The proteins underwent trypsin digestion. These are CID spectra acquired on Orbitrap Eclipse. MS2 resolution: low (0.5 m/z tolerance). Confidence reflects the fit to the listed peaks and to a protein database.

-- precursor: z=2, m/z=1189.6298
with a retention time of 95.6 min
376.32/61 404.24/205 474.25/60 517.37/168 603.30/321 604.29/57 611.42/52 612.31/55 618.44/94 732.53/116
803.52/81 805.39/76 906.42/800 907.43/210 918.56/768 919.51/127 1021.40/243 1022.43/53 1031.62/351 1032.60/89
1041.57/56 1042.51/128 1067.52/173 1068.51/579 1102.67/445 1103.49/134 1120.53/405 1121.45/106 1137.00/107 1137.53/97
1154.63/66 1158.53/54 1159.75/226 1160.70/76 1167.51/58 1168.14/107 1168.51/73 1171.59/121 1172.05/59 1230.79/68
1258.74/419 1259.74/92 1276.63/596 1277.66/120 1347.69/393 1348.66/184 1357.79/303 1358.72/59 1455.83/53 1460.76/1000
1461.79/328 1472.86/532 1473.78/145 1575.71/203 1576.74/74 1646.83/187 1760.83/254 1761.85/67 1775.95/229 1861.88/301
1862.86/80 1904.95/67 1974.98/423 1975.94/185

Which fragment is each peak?
474.25 (y3), 603.30 (y4), 805.39 (y6), 906.42 (y7), 1021.40 (y8), 1120.53 (y9), 1276.63 (y11), 1347.69 (y12), 1460.76 (y13), 1575.71 (y14), 1646.83 (y15), 1760.83 (y16), 1861.88 (y17), 1974.98 (y18), 404.24 (b1), 517.37 (b2), 618.44 (b3), 732.53 (b4), 803.52 (b5), 918.56 (b6), 1031.62 (b7), 1102.67 (b8), 1159.75 (b9), 1258.74 (b10), 1357.79 (b11), 1472.86 (b12), 1775.95 (b15), 1904.95 (b16), 1455.83 (b12-NH3), 376.32 (a1), 1230.79 (a10), 604.29 (y4 isotope), 907.43 (y7 isotope), 919.51 (b6 isotope), 1022.43 (y8 isotope), 1032.60 (b7 isotope), 1121.45 (y9 isotope), 1160.70 (b9 isotope), 1259.74 (b10 isotope), 1277.66 (y11 isotope), 1348.66 (y12 isotope), 1358.72 (b11 isotope), 1461.79 (y13 isotope), 1473.78 (b12 isotope), 1576.74 (y14 isotope), 1761.85 (y16 isotope), 1862.86 (y17 isotope), 1975.94 (y18 isotope)

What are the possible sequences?
(+304.21)-VLTNADLAGVVDTSDEWIR, almost certain